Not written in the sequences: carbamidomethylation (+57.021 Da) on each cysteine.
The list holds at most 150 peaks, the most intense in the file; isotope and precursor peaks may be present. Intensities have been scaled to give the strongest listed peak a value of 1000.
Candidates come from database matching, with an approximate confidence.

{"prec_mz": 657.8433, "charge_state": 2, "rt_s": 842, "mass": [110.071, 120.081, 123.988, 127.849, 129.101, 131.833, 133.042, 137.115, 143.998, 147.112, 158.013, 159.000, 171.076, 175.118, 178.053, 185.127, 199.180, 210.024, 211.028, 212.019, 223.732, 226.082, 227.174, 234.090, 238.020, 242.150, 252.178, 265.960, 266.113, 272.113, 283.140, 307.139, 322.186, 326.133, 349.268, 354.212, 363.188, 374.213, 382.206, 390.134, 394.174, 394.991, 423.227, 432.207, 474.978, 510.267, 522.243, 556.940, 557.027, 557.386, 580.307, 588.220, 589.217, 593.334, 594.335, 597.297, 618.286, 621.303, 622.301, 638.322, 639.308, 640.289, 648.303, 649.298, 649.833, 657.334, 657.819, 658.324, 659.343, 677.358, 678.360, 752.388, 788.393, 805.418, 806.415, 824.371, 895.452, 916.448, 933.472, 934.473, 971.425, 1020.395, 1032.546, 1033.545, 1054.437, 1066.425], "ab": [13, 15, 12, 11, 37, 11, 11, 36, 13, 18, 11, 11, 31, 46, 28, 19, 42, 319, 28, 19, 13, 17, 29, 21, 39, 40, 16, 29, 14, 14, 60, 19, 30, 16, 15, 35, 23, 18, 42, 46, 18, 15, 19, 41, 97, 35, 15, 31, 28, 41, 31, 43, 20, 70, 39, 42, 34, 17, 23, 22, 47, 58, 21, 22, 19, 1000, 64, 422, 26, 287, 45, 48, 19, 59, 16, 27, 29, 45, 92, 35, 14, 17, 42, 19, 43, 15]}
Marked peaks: {"185.127": "y1", "266.113": "b3-NH3", "283.140": "b3", "354.212": "a4", "382.206": "b4", "510.267": "b5", "580.307": "y5", "621.303": "b6-NH3", "638.322": "b6", "677.358": "y6", "678.360": "int(PQVQQP)", "788.393": "y7-NH3", "805.418": "y7", "806.415": "y7 13C", "916.448": "y8-NH3", "933.472": "y8", "934.473": "y8 13C", "1032.546": "y9", "1033.545": "y9 13C"}
Best candidate: GPQVQQPPPSNR(+10)
How sure: 99%
Close rivals: none close
Mods: a heavy SILAC label on R12
Elemental formula: C49[13C]6H89N15[15N]4O18
Monoisotopic mass: 1313.6716 Da
Precursor error: +0.4 ppm
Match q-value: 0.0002
Protein's organism: Homo sapiens
Observed mass: 1313.672 Da
Order not fixed by the main ion series: G1-Q3, P8-N11

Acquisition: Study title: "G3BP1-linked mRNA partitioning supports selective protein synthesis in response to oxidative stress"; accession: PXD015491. The sample was sourced from Homo sapiens. Conditions of this sample: strain: PC-3; material: cells; extract: streptavidin pull-down of APEX-biotinylated proteins; silac mix: light empty-vector APEX control and heavy APEX-G3BP1. The protein sample was treated with trypsin for digestion. Acquisition details: instrument Orbitrap Fusion Lumos, fragmentation HCD.